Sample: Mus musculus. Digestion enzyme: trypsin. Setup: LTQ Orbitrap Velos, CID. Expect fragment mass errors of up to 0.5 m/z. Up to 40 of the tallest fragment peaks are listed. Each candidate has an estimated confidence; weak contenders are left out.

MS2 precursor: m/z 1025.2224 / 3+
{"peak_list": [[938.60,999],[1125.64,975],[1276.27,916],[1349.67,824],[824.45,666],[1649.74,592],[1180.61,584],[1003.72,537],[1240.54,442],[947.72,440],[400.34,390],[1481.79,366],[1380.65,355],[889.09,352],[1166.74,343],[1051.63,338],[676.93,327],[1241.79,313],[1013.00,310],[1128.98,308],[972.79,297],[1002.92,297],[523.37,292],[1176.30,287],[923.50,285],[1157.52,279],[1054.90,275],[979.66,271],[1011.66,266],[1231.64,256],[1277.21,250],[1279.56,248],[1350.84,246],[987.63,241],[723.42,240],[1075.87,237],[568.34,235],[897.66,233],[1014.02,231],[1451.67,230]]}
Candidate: [+229.1629]-LHGGTPANFLDVGGGATVQ[+0.9840]QVTEAFK[+229.1629] [80%] or [+229.1629]-LHGGTPANFLDVGGGATVQQ[+0.9840]VTEAFK[+229.1629] [10%]
The doubt is over which residue is modified.
From protein: Succinate--CoA ligase [ADP-forming] subunit beta, mitochondrial (Sucla2, Q9Z2I9)
Protein positions: 337-362
Organism: Mus musculus
Annotation for the leading candidate: 523.37 is y2; 723.42 is y4; 824.45 is y5; 923.50 is y6; 1051.63 is y7; 1180.61 is y8; 1279.56 is y9; 1380.65 is y10; 676.93 is b11++; 947.72 is b18++; 1075.87 is b20++; 1125.64 is b21++; 1176.30 is b22++; 1276.27 is b24++; 1349.67 is b25++; 889.09 is b17-H2O++; 938.60 is b18-H2O++; 1002.92 is b19-H2O++; 1231.64 is b23-H2O++ or y22-H2O++; 1240.54 is y22++ or b23++; 1451.67 is b12 or y11